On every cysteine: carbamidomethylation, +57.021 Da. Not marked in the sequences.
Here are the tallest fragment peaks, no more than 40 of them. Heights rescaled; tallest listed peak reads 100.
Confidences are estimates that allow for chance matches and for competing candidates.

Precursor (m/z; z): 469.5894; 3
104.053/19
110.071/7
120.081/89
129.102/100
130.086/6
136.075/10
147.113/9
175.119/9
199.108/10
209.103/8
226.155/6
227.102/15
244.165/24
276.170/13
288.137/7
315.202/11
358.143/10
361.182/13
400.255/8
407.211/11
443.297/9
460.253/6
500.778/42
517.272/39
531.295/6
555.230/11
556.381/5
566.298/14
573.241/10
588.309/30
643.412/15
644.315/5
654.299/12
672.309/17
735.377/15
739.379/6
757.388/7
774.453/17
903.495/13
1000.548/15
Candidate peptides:
- FKMPEMSIKAPK (99%)
Mods: none
Formula: C64H107N15O16S2
Theoretical neutral mass: 1405.7462 Da
Bonds covered: 10 of 11
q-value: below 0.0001
Protein: Neuroblast differentiation-associated protein AHNAK (AHNAK, Q09666)
Protein's organism: Homo sapiens
Precursor neutral mass: 1405.746 Da
Peaks accounted for: y1-H2O (129.102), immonium F (120.081), y9^2 (500.778), y2 (244.165), immonium M (104.053), y7 (774.453), internal PE (227.102), y6 (643.412), y9 (1000.548), y10^2 (566.298), y8 (903.495), b2 (276.170), y3 (315.202), b3 (407.211), internal MPE (358.143), internal PE-CO (199.108), y4 (443.297), y1 (147.113), internal SIKA (400.255), y2-H2O (226.155), y1-NH3 (130.086), y5 (556.381)

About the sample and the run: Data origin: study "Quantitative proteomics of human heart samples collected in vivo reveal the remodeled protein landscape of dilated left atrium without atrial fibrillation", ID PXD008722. Sample from Homo sapiens. Conditions of this sample: material: right atrium biopsy; clinical group: mitral valve regurgitation; fraction: 6. Protease for the digest: trypsin. Run on Q Exactive, fragmented with HCD.